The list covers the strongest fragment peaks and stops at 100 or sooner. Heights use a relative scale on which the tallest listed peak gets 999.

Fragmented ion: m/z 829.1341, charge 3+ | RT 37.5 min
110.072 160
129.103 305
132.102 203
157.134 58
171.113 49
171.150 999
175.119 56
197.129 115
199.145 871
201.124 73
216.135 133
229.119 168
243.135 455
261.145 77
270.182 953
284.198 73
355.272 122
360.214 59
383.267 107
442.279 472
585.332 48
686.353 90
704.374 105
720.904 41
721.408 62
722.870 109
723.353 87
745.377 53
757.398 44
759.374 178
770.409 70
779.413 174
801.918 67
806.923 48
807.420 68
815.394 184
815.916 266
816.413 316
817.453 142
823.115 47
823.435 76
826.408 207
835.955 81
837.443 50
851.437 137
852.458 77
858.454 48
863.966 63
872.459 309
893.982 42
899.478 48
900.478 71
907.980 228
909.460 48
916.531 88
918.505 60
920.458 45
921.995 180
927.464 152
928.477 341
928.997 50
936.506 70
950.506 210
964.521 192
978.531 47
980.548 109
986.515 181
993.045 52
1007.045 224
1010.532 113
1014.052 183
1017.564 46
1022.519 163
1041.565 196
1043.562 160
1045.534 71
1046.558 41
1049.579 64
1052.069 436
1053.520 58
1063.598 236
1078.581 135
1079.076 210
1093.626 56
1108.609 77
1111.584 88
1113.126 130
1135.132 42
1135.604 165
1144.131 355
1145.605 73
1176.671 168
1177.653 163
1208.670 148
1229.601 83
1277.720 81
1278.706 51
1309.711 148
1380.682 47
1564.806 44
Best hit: VVALPTRDQIDTPVQEHLIVEL
Confidence: almost certain
Modifications: none
Chemical formula: C111H185N29O35
Calculated monoisotopic mass: 2484.3588 Da
Precursor mass error: +8.7 ppm
Intensity explained: 50%
Bonds covered: 13 of 21
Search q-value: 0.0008
Specificity: one end was not made by the enzyme
Residues whose order the peaks leave open: P5-Q9, P13-Q15, E16-H17
Assigned peaks: 110.072 (H immonium), 132.102 (y1), 171.113 (int VA), 171.150 (a2), 197.129 (int PV), 199.145 (b2), 201.124 (int ID-CO), 229.119 (int ID), 243.135 (y2-H2O), 261.145 (y2), 270.182 (b3), 284.198 (int VAL), 355.272 (a4), 360.214 (y3), 383.267 (b4), 704.374 (int PVQEHL), 817.453 (b15++), 823.115 (precursor-H2O+++), 950.506 (b17++), 980.548 (b9), 1007.045 (b18++), 1043.562 (y18-NH3++), 1052.069 (y18++), 1063.598 (b19++), 1093.626 (b10), 1108.609 (y19++), 1113.126 (b20++), 1135.132 (y20-H2O++), 1135.604 (y20-NH3++), 1144.131 (y20++), 1176.671 (y10), 1177.653 (b21++), 1208.670 (b11), 1277.720 (y11), 1309.711 (b12)

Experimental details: organism=Desulfofundulus sp. TPOSR. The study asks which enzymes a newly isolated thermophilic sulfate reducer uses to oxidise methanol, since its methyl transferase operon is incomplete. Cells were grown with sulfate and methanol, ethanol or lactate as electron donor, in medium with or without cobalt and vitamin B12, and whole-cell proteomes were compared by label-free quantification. Proteins were proteolysed with trypsin. The instrument in this experiment was Orbitrap Exploris 480; ions were fragmented by HCD.